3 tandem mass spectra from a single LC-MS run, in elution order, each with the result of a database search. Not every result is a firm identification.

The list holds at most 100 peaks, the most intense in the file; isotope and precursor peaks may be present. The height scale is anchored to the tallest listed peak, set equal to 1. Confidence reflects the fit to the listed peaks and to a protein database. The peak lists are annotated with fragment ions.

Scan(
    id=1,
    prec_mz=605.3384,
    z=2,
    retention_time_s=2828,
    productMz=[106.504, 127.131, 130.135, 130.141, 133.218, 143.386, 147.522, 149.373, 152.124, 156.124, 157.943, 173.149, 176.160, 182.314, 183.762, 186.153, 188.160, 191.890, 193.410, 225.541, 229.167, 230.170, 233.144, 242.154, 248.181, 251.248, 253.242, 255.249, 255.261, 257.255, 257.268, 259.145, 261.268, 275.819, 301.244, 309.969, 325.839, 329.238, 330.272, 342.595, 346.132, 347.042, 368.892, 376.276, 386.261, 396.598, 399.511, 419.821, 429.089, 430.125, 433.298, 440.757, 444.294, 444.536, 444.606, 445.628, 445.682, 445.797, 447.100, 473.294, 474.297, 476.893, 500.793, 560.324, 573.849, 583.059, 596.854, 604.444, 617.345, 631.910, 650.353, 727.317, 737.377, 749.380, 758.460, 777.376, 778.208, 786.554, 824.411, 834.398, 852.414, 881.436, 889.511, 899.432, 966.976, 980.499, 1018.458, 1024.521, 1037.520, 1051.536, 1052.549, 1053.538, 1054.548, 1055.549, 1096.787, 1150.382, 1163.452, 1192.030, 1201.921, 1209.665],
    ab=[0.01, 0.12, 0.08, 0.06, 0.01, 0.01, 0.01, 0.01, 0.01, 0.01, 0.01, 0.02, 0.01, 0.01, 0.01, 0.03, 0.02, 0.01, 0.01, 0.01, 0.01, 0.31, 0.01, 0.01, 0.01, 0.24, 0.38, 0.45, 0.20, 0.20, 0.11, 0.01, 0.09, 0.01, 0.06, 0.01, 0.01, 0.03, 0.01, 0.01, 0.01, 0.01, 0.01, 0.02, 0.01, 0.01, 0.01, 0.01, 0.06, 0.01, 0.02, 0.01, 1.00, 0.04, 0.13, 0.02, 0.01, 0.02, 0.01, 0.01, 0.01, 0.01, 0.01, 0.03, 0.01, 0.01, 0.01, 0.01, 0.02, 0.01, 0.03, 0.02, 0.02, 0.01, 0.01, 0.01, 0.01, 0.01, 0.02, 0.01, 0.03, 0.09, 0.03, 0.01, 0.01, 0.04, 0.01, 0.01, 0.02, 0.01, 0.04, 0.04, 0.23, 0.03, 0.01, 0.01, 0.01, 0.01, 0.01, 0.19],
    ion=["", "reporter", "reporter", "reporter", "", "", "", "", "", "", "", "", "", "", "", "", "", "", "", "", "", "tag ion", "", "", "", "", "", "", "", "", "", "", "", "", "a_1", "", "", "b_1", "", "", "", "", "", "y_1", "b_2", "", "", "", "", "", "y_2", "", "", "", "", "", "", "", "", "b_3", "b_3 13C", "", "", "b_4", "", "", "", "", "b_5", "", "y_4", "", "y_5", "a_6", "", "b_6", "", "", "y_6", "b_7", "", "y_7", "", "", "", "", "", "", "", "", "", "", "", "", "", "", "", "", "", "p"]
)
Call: (+229.16)-VGSSGC(+57.02)GK(+229.16), probability 90%

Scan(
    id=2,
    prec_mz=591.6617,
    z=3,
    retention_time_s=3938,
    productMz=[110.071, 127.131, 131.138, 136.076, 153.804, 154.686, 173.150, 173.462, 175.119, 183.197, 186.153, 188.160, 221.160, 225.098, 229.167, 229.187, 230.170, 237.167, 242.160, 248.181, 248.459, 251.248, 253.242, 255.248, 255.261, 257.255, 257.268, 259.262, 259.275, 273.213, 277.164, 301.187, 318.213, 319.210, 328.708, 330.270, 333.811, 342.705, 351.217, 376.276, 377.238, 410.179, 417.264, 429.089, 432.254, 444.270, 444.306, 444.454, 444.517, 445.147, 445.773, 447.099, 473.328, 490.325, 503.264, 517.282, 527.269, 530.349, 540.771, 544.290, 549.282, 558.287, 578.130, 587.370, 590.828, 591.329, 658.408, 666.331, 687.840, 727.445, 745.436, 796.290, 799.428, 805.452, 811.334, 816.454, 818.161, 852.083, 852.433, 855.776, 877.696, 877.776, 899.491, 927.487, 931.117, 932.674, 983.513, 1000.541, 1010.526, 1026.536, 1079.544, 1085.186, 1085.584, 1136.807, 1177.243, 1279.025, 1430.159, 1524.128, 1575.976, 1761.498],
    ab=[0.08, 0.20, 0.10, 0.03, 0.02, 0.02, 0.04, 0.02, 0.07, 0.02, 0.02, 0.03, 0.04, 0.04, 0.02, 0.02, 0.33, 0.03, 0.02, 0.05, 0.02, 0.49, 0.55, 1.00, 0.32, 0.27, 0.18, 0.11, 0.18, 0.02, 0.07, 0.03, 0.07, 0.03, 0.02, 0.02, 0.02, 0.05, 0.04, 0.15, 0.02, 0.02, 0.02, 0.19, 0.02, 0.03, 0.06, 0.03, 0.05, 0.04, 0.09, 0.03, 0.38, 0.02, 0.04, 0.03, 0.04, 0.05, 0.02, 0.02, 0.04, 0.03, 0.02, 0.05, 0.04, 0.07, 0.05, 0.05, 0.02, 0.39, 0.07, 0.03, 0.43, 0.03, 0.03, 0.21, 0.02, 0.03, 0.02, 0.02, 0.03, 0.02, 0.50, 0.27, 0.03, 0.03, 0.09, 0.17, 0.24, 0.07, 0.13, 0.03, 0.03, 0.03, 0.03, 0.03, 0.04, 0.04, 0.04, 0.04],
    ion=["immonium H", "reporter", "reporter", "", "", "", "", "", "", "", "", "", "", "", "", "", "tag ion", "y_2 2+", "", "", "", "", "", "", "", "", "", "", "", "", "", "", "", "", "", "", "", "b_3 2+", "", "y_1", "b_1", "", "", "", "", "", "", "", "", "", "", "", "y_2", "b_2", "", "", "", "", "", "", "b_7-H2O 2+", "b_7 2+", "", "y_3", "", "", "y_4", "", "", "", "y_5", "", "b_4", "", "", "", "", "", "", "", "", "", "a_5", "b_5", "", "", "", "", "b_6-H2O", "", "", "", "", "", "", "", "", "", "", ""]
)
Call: (+229.16)-FIH(+57.02)DQTSANPK(+229.16), probability 75%

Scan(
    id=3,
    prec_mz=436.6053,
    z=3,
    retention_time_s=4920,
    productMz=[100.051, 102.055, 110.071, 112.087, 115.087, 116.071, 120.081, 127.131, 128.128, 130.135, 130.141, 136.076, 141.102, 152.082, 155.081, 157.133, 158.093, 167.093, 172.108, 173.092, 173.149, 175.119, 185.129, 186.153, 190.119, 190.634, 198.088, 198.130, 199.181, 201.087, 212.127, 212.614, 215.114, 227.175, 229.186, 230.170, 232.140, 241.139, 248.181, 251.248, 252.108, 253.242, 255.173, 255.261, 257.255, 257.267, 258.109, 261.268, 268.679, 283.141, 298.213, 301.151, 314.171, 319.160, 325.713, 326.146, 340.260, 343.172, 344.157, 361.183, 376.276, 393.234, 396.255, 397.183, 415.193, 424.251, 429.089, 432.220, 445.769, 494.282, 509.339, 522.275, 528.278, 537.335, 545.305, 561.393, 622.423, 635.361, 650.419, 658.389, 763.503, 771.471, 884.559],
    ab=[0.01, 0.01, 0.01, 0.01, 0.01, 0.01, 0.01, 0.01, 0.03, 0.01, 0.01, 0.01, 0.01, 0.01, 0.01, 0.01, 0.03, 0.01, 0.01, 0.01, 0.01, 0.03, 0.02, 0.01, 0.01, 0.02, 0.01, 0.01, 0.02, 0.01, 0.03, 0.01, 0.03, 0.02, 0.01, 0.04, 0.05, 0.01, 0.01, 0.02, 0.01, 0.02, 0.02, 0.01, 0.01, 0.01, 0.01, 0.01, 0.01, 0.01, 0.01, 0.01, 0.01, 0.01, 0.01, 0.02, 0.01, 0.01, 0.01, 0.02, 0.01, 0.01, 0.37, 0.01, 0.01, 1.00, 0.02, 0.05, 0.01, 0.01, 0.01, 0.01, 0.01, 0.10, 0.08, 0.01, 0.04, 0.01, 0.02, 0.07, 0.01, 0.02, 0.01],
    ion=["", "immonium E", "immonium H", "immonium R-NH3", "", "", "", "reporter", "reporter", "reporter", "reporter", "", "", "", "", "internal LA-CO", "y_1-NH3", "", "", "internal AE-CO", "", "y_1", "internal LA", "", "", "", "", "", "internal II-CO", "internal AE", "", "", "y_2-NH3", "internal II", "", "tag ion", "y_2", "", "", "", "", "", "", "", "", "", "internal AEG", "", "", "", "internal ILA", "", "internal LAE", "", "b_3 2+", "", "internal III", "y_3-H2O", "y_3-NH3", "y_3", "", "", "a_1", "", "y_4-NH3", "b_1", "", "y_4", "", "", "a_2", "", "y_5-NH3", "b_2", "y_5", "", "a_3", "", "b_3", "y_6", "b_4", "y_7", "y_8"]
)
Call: (+229.16)-H(+57.02)IIILAEGR, probability 90%

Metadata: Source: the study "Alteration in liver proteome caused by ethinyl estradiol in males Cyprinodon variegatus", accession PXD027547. Organism(s): Cyprinodon variegatus. Experimental condition: run type: fraction series; material: liver; sex: male; TMT mix: 5 ethinyl estradiol 100 ng/L pools and 5 solvent control (DMSO) pools; time: 7 days exposure. Protein digestion was performed with trypsin. Instrument | LTQ Orbitrap Elite.